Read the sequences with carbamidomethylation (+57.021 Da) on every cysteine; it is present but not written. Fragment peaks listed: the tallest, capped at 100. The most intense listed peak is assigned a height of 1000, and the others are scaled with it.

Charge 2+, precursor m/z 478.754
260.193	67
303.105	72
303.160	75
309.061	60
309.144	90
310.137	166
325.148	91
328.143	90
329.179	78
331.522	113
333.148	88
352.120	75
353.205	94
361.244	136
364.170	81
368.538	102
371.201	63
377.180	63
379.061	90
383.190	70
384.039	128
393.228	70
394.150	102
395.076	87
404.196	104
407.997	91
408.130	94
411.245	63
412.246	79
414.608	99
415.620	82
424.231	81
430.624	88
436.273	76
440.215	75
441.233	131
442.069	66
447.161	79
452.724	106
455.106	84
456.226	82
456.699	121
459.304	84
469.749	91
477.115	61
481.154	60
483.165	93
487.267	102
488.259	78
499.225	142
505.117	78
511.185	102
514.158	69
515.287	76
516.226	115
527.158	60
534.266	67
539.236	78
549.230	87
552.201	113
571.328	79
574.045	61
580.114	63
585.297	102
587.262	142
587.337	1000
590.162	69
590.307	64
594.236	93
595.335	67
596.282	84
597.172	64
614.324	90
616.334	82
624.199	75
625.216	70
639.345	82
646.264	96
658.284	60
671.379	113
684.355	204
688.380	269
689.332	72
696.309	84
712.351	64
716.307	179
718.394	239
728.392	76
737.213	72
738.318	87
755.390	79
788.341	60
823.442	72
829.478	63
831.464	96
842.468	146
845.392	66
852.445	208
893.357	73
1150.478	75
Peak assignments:
ion	m/z
y2	260.193
y3	361.244
y5	587.337
y6	688.380
y7++	393.228
y8	842.468
precursor-H2O++	469.749
Peptide: NGPTPETLK
Certainty: almost certain, 99%
Mods: none; Calculated monoisotopic mass: 955.4975 Da; Intensity explained: 18%; Cleavages seen: 6 of 8; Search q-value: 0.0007; Observed mass: 955.493 Da

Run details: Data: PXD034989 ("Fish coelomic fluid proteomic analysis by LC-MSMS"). Digestion enzyme: trypsin. Spectra from timsTOF Pro.